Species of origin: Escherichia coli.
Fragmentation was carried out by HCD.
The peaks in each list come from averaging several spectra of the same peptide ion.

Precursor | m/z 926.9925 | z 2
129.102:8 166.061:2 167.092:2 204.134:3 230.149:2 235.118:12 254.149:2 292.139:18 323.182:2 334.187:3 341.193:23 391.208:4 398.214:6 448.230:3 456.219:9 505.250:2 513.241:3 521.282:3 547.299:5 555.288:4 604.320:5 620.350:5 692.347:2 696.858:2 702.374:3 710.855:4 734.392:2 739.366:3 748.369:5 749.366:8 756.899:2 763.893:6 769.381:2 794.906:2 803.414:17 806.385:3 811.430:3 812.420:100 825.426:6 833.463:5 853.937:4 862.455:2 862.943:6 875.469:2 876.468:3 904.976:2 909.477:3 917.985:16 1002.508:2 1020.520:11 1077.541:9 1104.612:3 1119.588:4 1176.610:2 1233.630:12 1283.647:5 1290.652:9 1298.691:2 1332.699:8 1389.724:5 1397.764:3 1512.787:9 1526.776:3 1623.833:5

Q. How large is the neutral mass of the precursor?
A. Evaluating 2 × (m/z − 1.00728) gives 1851.970 Da.

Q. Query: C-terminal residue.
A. The residue is lysine (K).

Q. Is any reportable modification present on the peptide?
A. Yes, this peptide has carbamidomethylation on H4.

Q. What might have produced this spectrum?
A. TKPH[Carbamidomethyl]VNVGTIGHVDHGK
Match confidence: 0.99

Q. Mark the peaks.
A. y(15)^2 (812.420), y(3) (341.193), int(PH[Carbamidomethyl]) (292.139), y(15)-18^2 (803.414), p-18^2 (917.985), y(12) (1233.630), y(10) (1020.520), b(14) (1512.787), y(4) (456.219), y(1)-18 (129.102), y(7) (749.366), y(13) (1332.699), y(14)^2 (763.893), b(15)^2 (825.426), b(5) (620.350), int(PH[Carbamidomethyl]VNV) (604.320), y(15) (1623.833), b(7) (833.463), int(PH[Carbamidomethyl]V) (391.208), y(11) (1119.588), y(5) (555.288), b(16)^2 (853.937), b(4) (521.282), y(14) (1526.776), b(13) (1397.764), y(16)^2 (876.468), y(2) (204.134), b(10) (1104.612), y(10)-18 (1002.508), y(8) (862.455), b(14)^2 (756.899), b(12) (1298.691), b(2) (230.149), y(6) (692.347), int(PH[Carbamidomethyl]VN) (505.250), b(6) (734.392), y(3)-18 (323.182)

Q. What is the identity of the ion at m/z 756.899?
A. The peak at m/z 756.899 is b(14)^2: the first 14 residues (TKPHVNVGTIGHVD), charge 2+.

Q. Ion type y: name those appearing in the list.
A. y2, y3, y4, y5, y6, y7, y8, y10, y11, y12, y13, y14, y15 and y16.